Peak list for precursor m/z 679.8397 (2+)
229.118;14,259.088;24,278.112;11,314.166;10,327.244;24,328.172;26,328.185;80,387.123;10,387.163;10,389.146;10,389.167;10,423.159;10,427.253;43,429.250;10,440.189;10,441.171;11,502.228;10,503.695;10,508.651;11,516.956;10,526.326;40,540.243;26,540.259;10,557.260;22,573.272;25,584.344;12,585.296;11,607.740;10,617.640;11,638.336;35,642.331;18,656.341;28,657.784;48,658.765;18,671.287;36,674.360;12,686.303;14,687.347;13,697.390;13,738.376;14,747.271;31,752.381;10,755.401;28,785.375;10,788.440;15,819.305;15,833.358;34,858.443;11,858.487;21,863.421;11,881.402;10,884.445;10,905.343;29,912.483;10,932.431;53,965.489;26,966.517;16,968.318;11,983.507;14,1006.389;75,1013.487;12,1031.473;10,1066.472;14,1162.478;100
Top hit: DVIVVGGGNTAVEE (high, 85%)
Modified residues: none | Bond coverage: 6 of 13 | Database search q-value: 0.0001 | Species: Caulobacter vibrioides | Measured neutral mass: 1357.665 Da | Cleavage: one end was not made by the enzyme | Order not fixed by the main ion series: D1-I3, N9-T10, V12-E14
Peaks accounted for:
229.118;14 "?",259.088;24 "y2-18",278.112;11 "?",314.166;10 "?",327.244;24 "?",328.172;26 "?",328.185;80 "b3",387.123;10 "?",387.163;10 "?",389.146;10 "?",389.167;10 "?",423.159;10 "?",427.253;43 "b4",429.250;10 "?",440.189;10 "?",441.171;11 "?",502.228;10 "?",503.695;10 "?",508.651;11 "?",516.956;10 "?",526.326;40 "b5",540.243;26 "?",540.259;10 "?",557.260;22 "?",573.272;25 "?",584.344;12 "?",585.296;11 "?",607.740;10 "?",617.640;11 "?",638.336;35 "?",642.331;18 "?",656.341;28 "?",657.784;48 "?",658.765;18 "?",671.287;36 "?",674.360;12 "?",686.303;14 "?",687.347;13 "?",697.390;13 "b8",738.376;14 "?",747.271;31 "?",752.381;10 "?",755.401;28 "?",785.375;10 "?",788.440;15 "?",819.305;15 "?",833.358;34 "y9",858.443;11 "?",858.487;21 "?",863.421;11 "?",881.402;10 "?",884.445;10 "?",905.343;29 "?",912.483;10 "b10",932.431;53 "y10",965.489;26 "b11-18",966.517;16 "?",968.318;11 "?",983.507;14 "b11",1006.389;75 "?",1013.487;12 "y11-18",1031.473;10 "?",1066.472;14 "?",1162.478;100 "?"

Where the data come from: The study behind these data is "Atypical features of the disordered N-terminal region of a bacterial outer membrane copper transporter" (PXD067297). Species of origin: Caulobacter vibrioides NA1000. Conditions of this sample: strain: NA1000; medium: PYE. Cleaved with trypsin. Acquisition instrument: timsTOF Pro.